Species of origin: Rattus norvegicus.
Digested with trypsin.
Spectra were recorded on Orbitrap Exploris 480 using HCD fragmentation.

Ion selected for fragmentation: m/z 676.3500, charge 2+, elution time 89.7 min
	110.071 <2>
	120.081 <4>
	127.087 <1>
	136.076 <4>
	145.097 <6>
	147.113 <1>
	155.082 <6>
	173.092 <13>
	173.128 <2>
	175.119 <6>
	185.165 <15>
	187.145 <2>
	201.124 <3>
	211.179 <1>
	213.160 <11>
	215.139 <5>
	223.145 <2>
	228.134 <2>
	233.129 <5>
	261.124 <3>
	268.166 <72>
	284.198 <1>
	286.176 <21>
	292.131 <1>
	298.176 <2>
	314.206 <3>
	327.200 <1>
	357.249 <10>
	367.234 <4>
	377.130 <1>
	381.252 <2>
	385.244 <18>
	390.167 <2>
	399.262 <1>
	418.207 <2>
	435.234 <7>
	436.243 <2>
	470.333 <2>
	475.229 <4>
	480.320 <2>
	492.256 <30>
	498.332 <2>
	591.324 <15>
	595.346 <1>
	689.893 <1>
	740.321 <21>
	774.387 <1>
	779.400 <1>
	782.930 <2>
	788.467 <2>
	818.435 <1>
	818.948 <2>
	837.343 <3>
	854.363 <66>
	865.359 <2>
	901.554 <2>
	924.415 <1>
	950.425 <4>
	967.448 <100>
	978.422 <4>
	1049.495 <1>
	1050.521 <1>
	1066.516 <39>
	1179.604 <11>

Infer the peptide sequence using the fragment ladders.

A precursor at m/z 676.3500 with charge 2+ means a neutral mass of 1350.685 Da.

y series, C-terminal residue first, counted from water plus a proton (19.018):
y1 175.119: +156.101 = R
y3 435.234: +260.115 = tentatively L/I + M(+15.99), or P + Y, order unknown
y4 492.256: +57.022 = G
y5 591.324: +99.068 = V
y6 740.321: +148.997 = C(+45.99)
y7 854.363: +114.042 = N
y8 967.448: +113.085 = L/I
y9 1066.516: +99.068 = V
y10 1179.604: +113.088 = L/I
From the last y ion to the whole peptide (MH+): 172.09 = tentatively A + T, order unknown

b series, read from the N-terminus, starting from a proton (1.007):
b2 173.092: +172.085 = tentatively A + T, order unknown
b3 286.176: +113.084 = L/I
b4 385.244: +99.068 = V
b5 498.332: +113.088 = L/I

The steps fix <172.085>LVLNC(mmts)VG<260.115>R, where a mass stands for residues that they leave open. Any L could be I.

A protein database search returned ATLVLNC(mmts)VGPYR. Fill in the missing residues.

172.085 Da is AT, whose residues add up to 172.085.
260.115 Da is PY, whose residues add up to 260.116.
Calculated mass 1350.679 Da; observed 1350.685 Da.

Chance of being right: 99%
Marked peaks:
| m/z | ion |
|---|---|
| 175.119 | y1 |
| 435.234 | y3 |
| 492.256 | y4 |
| 591.324 | y5 |
| 740.321 | y6 |
| 854.363 | y7 |
| 967.448 | y8 |
| 1066.516 | y9 |
| 1179.604 | y10 |
| 173.092 | b2 |
| 286.176 | b3 |
| 385.244 | b4 |
| 498.332 | b5 |
| 418.207 | y3-NH3 |
| 475.229 | y4-NH3 |
| 837.343 | y7-NH3 |
| 950.425 | y8-NH3 |
| 1049.495 | y9-NH3 |
| 155.082 | b2-H2O |
| 268.166 | b3-H2O |
| 367.234 | b4-H2O |
| 480.320 | b5-H2O |
| 595.346 | b6-NH3 |
| 145.097 | a2 |
| 357.249 | a4 |
| 470.333 | a5 |
| 185.165 | int. LV-CO |
| 187.145 | int. TL-CO |
| 213.160 | int. LV |
| 215.139 | int. TL |
| 228.134 | int. LN |
| 233.129 | int. PY-CO |
| 261.124 | int. PY |
| 314.206 | int. TLV |
| 327.200 | int. VLN |
| 377.130 | int. LNC(mmts) |
| 136.076 | Y immonium |